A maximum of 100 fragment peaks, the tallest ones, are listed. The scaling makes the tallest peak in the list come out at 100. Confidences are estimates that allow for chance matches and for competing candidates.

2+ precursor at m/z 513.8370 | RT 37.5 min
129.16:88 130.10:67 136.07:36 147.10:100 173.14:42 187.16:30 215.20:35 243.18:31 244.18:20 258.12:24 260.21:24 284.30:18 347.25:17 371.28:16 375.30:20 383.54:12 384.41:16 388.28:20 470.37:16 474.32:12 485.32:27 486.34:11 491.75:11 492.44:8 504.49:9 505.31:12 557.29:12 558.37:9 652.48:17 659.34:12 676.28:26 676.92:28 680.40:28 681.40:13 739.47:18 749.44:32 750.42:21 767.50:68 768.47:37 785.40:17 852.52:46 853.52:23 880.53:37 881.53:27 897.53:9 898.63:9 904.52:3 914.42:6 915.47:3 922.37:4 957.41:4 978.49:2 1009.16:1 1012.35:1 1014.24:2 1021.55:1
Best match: TLRVPLSLK (confident, 99%)
Precursor error: -0.3 ppm
Bonds covered: 7 of 8
Observed mass: 1025.659 Da
Peak identities: 147.10 (y1+); 129.16 (y1-H2O+); 767.50 (b7+); 768.47 (b7+ isotope); 880.53 (b8+); 215.20 (b2+); 749.44 (b7-H2O+); 243.18 (y2-NH3+); 187.16 (a2+); 680.40 (b6+); 881.53 (b8+ isotope); 260.21 (y2+); 739.47 (a7+); 284.30 (b5++); 347.25 (y3+); 652.48 (a6+); 384.41 (b7++); 371.28 (b3+); 470.37 (b4+); 681.40 (b6+ isotope); 557.29 (y5+)

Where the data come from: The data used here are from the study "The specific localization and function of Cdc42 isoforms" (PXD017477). Sampled organism(s): Homo sapiens. GFP-Trap pull-down from transfected HEK cell lysates, on-bead trypsin/LysC digestion, C18 StageTip desalting; nanoLC C18 50 cm, 100 min gradient, Orbitrap Fusion with HCD and ion-trap MS/MS; Sequest HT/Proteome Discoverer search results (.msf). Sample conditions: strain: HEK; material: cell lysate; extract: GFP-Trap immunoprecipitation, on-bead trypsin/LysC digest; time: 2 days after transfection. Protein cleavage by trypsin. Instrument: Orbitrap Fusion, HCD. The fragment scans are low resolution (about ±0.5 m/z).